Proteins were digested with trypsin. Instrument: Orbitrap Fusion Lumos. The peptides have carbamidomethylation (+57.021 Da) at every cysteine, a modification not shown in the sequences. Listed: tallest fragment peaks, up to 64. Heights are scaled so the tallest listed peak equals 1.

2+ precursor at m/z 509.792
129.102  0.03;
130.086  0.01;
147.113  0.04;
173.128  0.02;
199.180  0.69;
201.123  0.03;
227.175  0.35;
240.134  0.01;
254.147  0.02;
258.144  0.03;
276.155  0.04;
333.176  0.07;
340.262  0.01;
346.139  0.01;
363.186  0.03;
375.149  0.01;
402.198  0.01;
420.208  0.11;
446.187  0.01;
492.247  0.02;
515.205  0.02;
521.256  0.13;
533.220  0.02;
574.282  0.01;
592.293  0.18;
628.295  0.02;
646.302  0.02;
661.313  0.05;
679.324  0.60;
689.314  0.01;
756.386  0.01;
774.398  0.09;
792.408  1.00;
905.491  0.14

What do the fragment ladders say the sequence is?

Precursor: m/z 509.792; charge: 2+; neutral mass: 1017.569 Da.

Here is the y series, read from the C-terminus and starting from water plus a proton (19.018):
y1 147.113: +128.095 = K
y2 276.155: +129.042 = E
y3 333.176: +57.021 = G
y4 420.208: +87.032 = S
y5 521.256: +101.048 = T
y6 592.293: +71.037 = A
y7 679.324: +87.031 = S
y8 792.408: +113.084 = L/I
y9 905.491: +113.083 = L/I
Last y -> MH+ (whole peptide): 113.09 = L/I

b ladder, read from the N-terminal end, beginning with a proton (1.007):
b2 227.175: +226.168 = possibly L/I + L/I
b3 340.262: +113.087 = L/I

It matches LLLSATSGEK, which is 1017.571 Da by calculation. Telling L from I takes more than these masses.

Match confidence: 99%
Annotated peaks: y1-18 at 129.10 | y1-17 at 130.09 | y1 at 147.11 | internal LS-28 at 173.13 | a2 at 199.18 | internal LS at 201.12 | b2 at 227.18 | y2-18 at 258.14 | y2 at 276.16 | y3 at 333.18 | b3 at 340.26 | internal TSGE at 375.15 | y4-18 at 402.20 | y4 at 420.21 | y5 at 521.26 | y6-18 at 574.28 | y6 at 592.29 | y7-18 at 661.31 | y7 at 679.32 | y8-18 at 774.40 | y8 at 792.41 | y9 at 905.49